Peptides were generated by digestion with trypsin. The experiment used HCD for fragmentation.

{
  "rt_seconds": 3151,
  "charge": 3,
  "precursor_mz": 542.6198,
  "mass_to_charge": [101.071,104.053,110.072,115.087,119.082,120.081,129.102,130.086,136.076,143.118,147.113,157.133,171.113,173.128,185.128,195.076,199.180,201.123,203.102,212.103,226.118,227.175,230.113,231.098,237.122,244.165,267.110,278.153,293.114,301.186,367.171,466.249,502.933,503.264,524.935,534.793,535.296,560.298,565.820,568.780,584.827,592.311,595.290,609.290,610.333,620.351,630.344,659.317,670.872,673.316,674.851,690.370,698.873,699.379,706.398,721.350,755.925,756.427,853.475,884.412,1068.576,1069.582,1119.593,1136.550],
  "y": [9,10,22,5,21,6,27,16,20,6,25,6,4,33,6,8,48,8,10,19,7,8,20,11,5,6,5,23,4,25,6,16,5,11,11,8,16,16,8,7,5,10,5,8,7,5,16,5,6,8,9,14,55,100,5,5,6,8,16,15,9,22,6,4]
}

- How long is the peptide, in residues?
  The peptide has 13 residues.

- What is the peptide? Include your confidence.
  TQHEILRQVNEMK, probability 0.99

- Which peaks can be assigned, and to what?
  101.071 [immonium Q] | 104.053 [immonium M] | 110.072 [immonium H] | 129.102 [y1-H2O] | 130.086 [y1-NH3] | 147.113 [y1] | 212.103 [b2-H2O] | 230.113 [b2] | 278.153 [y2] | 367.171 [b3] | 466.249 [y11+++] | 565.820 [y9++] | 610.333 [b10++] | 630.344 [y10++] | 674.851 [b11++] | 698.873 [y11++]
Apparently also in the isolation window: SIYEYQPGK, 2+, precursor 542.77. Ions: 201.123 [b2] | 301.186 [y3] | 592.311 [y5] | 721.350 [y6] | 884.412 [y7]